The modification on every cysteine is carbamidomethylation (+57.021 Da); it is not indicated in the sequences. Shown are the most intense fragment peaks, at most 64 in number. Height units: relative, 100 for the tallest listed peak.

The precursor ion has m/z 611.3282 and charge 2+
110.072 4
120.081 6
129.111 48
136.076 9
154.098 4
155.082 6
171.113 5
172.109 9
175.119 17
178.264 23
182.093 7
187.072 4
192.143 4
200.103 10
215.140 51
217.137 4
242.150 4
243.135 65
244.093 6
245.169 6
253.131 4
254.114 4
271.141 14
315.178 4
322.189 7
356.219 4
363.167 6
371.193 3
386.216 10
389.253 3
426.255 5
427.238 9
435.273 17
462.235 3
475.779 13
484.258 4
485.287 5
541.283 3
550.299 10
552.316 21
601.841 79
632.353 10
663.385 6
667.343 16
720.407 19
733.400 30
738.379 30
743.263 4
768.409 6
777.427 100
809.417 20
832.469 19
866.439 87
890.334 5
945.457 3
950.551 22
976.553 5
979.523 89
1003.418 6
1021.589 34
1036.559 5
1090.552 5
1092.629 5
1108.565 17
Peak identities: 175.119: y1 +R, 389.253: y3 +TL, 552.316: y4 +Y, 667.343: y5 +D, 738.379: y6 +A, 809.417: y7 +A, 866.439: y8 +G, 979.523: y9 +L, 1108.565: y10 +E, 243.135: b2 +IE, 356.219: b3 +L, 1090.552: y10-H2O, 215.140: a2, 171.113: internal LG, 187.072: internal AD, 200.103: internal GAA, 242.150: internal LGA, 371.193: internal ELGA, 136.076: Y immonium
Hits: {"IELGAADYTLR": "99%"}
Mods: none | Calculated mass: 1220.6401 Da | Explained intensity: 43% | Bonds covered: 9 of 10 | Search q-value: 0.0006 | Organism: Rhizobium etli | Order not shown by the fragments: T9-L10

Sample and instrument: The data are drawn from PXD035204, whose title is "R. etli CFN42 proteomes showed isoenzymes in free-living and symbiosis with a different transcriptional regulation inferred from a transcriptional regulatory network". Sample from Rhizobium etli CFN 42. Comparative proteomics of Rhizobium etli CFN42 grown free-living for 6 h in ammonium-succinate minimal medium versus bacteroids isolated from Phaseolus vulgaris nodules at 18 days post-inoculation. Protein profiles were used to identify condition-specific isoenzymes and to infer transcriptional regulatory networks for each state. Experimental condition: strain: CFN42; material: free-living cells; setting: free-living culture; time: 6 h growth; medium: minimal medium with ammonium chloride and succinate. Digestion of the proteins employed trypsin. Peptides were fragmented with HCD and the spectra were recorded on LTQ.